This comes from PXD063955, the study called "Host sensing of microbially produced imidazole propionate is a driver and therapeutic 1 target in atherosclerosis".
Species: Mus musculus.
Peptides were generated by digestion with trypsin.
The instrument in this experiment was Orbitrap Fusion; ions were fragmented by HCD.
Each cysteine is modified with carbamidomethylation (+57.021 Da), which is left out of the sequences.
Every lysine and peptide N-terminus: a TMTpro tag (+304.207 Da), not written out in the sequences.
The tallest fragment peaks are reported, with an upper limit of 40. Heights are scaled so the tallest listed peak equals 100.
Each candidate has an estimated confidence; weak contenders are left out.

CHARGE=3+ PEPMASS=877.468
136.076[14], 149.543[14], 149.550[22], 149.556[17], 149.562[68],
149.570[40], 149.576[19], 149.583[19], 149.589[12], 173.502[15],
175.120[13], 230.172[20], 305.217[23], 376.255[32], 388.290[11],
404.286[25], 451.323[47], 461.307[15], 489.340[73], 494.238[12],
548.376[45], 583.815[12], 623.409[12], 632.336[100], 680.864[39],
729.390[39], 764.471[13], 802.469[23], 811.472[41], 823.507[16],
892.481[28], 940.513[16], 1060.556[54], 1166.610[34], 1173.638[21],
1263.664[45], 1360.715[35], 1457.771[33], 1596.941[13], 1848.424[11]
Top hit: AIPSEEELPPPPEEPVTLPER
Reliability: near certain, 99%
Alternatives: none in contention
Modified residues: only the fixed ones; Elemental formula: C112[13C]7H189N25[15N]2O39; Explained intensity: 55%; Cleavages seen: 11 of 20; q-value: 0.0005; Protein: Filamin-binding LIM protein 1 (Fblim1, Q71FD7); Location: 158-178; Observed mass: 2629.382 Da; Peptide ends: one end was not made by the enzyme; Residues the ladder does not order: P3-E5, P12-E13, P15-E20
Peak assignments: 632.34 [y11++], 489.34 [b2+], 1060.56 [b7+], 1263.66 [y11+], 811.47 [y7+], 729.39 [y13++], 680.86 [y12++], 1360.72 [y12+], 1166.61 [y10+], 1457.77 [y13+], 376.26 [b1+], 802.47 [b5+], 305.22 [intact tag], 1173.64 [b8+], 940.51 [y8+], 175.12 [y1+], 583.82 [y10++]